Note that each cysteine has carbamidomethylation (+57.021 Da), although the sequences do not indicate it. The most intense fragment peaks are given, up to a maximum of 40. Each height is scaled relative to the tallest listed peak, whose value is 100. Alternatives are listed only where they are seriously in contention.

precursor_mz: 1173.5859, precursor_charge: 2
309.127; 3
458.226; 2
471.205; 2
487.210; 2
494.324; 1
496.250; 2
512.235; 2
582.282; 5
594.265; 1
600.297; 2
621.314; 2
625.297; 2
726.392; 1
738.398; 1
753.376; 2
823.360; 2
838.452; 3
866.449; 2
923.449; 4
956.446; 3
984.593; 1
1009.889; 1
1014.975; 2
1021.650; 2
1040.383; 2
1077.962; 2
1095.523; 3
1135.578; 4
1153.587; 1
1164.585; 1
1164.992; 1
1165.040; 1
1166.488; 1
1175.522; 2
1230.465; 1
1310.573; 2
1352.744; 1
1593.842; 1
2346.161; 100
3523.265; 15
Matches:
1. GPLLEDGALSQAVTAGASSPEFTK (0.60)
Neutral mass: 2345.157 Da
Labelled peaks: 621.314 -> y5; 753.376 -> b8; 866.449 -> b9; 923.449 -> y9; 1095.523 -> y11; 1135.578 -> b12-NH3; 1164.585 -> parent-H2O++; 1593.842 -> y16; 2346.161 -> parent

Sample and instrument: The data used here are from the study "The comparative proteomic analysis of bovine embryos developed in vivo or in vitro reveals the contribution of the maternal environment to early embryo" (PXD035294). Organism: Bos taurus. Experimental condition: material: pool of 4 embryos; time: 4-6 cell stage. Protease for the digest: trypsin. Run on timsTOF.